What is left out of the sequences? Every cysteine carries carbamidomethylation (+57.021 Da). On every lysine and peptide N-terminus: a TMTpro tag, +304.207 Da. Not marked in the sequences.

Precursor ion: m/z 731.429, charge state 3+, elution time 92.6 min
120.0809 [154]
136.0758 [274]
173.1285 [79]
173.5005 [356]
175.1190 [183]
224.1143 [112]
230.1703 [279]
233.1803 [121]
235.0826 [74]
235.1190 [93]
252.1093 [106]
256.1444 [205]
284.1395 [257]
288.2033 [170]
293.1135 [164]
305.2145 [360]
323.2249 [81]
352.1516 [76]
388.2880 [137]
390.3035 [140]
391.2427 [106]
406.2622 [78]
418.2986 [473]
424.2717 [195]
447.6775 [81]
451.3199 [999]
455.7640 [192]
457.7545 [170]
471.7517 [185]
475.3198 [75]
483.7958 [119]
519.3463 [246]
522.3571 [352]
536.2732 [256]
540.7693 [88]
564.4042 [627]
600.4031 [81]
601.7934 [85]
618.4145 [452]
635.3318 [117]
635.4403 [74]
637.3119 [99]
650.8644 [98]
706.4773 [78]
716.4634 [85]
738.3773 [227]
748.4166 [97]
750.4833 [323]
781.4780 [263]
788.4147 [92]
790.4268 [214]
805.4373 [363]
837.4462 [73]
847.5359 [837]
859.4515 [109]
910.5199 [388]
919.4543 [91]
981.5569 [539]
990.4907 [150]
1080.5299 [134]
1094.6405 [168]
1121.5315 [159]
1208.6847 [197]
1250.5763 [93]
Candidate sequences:
#1 ITVYEALNHPWLK (99%)
Monoisotopic mass: 2191.2651 Da
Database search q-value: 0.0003
From protein: Peripheral plasma membrane protein CASK (Cask, Q62915)
Location: 265-277
Taxon: Rattus norvegicus
Neutral mass: 2191.265 Da
Residues whose order the peaks leave open: none
Peak identities: imm. Y = 136.0758; int. NH-CO = 224.1143; int. HP = 235.1190; int. NH = 252.1093; int. PW-CO = 256.1444; int. PW = 284.1395; int. YE = 293.1135; whole tag = 305.2145; a1 = 390.3035; b1 = 418.2986; y4++ = 424.2717; y1 = 451.3199; b2 = 519.3463; y2 = 564.4042; b3-H2O = 600.4031; b3 = 618.4145; y3 = 750.4833; b4 = 781.4780; y4 = 847.5359; b5 = 910.5199; b6 = 981.5569; b7 = 1094.6405; b8 = 1208.6847

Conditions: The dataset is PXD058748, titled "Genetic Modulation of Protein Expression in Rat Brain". Source organism: Rattus norvegicus. Conditions of this sample: material: whole brain. Proteolytic enzyme: trypsin. Instrument and fragmentation method: Orbitrap Fusion, HCD.